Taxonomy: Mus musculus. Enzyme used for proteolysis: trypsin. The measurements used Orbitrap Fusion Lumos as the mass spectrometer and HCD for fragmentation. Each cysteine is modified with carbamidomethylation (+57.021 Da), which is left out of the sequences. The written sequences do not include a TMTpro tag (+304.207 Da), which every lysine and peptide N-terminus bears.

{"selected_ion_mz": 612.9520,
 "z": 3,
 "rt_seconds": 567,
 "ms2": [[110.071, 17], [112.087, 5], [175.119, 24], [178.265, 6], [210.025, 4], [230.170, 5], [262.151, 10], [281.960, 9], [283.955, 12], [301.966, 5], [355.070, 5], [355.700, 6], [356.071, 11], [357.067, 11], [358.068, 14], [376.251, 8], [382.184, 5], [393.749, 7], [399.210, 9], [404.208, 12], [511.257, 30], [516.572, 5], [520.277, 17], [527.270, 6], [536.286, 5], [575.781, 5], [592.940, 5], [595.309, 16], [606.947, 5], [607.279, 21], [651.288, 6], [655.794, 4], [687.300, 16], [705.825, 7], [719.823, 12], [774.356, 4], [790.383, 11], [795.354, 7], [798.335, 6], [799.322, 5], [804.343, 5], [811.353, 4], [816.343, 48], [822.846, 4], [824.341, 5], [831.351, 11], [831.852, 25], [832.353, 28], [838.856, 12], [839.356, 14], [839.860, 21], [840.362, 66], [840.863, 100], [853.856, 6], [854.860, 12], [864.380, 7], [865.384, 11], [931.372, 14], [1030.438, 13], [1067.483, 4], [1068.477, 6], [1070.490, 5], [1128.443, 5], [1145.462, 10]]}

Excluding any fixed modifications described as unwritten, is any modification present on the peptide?
No, there is none to report.

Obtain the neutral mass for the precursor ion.
Mass (neutral) 1835.834 Da, computed as (m/z − 1.00728) × 3.

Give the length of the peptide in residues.
It contains 12 residues.

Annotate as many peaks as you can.
y1+ +R 175.12, y2+ +S 262.15, y3+ +H 399.21, y4+ +Q 527.27, y5+ +C 687.30, y6+ +E 816.34, y7+ +D 931.37, y8+ +V 1030.44, y9+ +D 1145.46, y10++ +R 651.29, b1+ +A 376.25, b2+ +C 536.29, b4++ +RD 404.21, b6++ +VD 511.26, b7++ +E 575.78, b8++ +C 655.79, b9++ +Q 719.82, y3-NH3+ 382.18, y6-H2O+ 798.34, y6-NH3+ 799.32, y9-NH3+ 1128.44, b4-NH3+ 790.38, p-H2O+++ 606.95, p-NH3+++ 607.28, immonium H 110.07, immonium R-NH3 112.09

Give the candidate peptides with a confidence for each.
ACRDVDECQHSR
Probability correct: 0.99
Also possible: none in contention

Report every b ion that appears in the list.
b1, b2, b4, b6, b7, b8 and b9.